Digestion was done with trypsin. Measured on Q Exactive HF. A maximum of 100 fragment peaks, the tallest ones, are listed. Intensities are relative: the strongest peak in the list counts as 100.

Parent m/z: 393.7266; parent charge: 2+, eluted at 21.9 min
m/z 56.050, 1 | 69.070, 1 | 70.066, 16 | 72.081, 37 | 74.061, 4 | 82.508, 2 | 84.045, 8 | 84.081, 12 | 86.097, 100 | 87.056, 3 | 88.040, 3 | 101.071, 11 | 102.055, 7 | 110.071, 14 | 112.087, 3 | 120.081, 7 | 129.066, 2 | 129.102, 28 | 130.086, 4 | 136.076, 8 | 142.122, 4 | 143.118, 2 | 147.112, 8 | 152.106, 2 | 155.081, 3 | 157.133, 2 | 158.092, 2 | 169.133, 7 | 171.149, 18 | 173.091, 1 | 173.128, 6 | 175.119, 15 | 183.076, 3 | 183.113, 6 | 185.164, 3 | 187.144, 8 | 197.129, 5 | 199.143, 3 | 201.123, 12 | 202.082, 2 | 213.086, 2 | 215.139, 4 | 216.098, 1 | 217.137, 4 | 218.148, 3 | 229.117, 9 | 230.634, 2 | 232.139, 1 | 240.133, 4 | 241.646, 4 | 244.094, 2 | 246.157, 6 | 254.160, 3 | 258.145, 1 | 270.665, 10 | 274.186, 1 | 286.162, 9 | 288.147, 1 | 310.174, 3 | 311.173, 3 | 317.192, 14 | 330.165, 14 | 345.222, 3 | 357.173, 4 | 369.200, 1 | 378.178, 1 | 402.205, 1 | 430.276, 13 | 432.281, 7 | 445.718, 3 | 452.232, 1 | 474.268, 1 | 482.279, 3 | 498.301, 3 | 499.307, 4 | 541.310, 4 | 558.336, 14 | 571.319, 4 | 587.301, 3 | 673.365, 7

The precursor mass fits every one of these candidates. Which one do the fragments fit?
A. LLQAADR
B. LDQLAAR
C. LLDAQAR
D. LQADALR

Answer: B (LDQLAAR). Matched b and y ions stand at 2 for A, 8 for B, 3 for C and 3 for D.

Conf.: near certain
Peak identities: 84.045 is imm. Q-NH3, 86.097 is imm. L/I, 88.040 is imm. D, 101.071 is imm. Q, 112.087 is imm. R-NH3, 158.092 is y1-NH3, 175.119 is y1, 201.123 is a2, 229.117 is b2, 246.157 is y2, 317.192 is y3, 357.173 is b3, 430.276 is y4, 541.310 is y5-NH3, 558.336 is y5, 673.365 is y6